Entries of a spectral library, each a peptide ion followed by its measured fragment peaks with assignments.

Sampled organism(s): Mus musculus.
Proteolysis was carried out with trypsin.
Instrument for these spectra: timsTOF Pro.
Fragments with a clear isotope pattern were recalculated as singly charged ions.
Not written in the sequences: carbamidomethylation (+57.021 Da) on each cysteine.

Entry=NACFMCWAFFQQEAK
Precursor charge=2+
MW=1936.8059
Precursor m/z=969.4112
280.106 227
346.117 999 [b3]
396.165 163
402.187 279
403.176 311
405.181 160
423.110 156
439.143 319 [internal CFM]
448.156 197
465.197 194
474.200 157
475.166 209
475.247 724 [y4]
498.790 191
532.201 157
543.229 175
549.305 172
567.242 174
574.778 153
603.308 611 [y5]
608.283 279
618.230 153
624.226 420 [b5]
654.301 158
676.219 218
731.358 198
731.919 160
735.161 157
750.370 911 [y6]
762.904 187
784.255 175 [b6]
785.261 319
796.325 247
797.346 211
826.383 158
844.328 211
846.267 160
879.380 155
889.340 167
897.438 376 [y7]
899.453 388
901.668 240
917.893 220
926.169 192
942.368 181
948.094 230
962.382 170
989.854 240
1003.003 200
1025.326 159
1037.532 189
1102.536 172
1107.024 153
1128.600 165
1137.579 153
1154.553 384 [y9]
1199.581 157
1213.589 221
1256.271 156
1314.607 286 [y10]
1400.110 177
1593.709 246
1858.920 490
1935.938 683
END
Probability correct: 0.99

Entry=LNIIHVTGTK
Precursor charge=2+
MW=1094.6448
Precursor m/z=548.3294
228.128 79
251.150 54 [internal IH]
281.130 75
303.161 64
306.190 50
321.177 49
324.194 51 [b3-NH3]
341.217 71 [b3]
373.221 57
377.192 91
406.226 279 [y4]
410.753 69
419.216 75
419.732 94
434.770 132 [y8++]
439.759 144
469.738 85
475.783 66
483.273 160 [y9-NH3++]
491.783 95 [y9++]
497.274 101
498.766 171
505.300 181 [y5]
526.775 75
539.809 83 [precursor-NH3++]
540.232 81
545.200 75
577.338 100
586.305 66
607.279 54
615.193 50
639.257 54
642.355 377 [y6]
644.346 78
666.378 68
678.320 55
684.362 57
685.838 79
690.423 109 [b6]
699.383 50
702.380 85
703.392 109
704.274 56
747.336 58
755.437 999 [y7]
757.124 57
757.873 54
818.939 67
830.478 46 [b8-H2O]
832.441 49
848.496 63 [b8]
850.456 69
853.447 55
864.379 52
868.527 408 [y8]
878.513 50
928.445 85
982.589 72
994.523 133
997.524 52
1050.550 53
1076.609 48
1095.635 494
1097.571 112
END
Probability correct: 0.99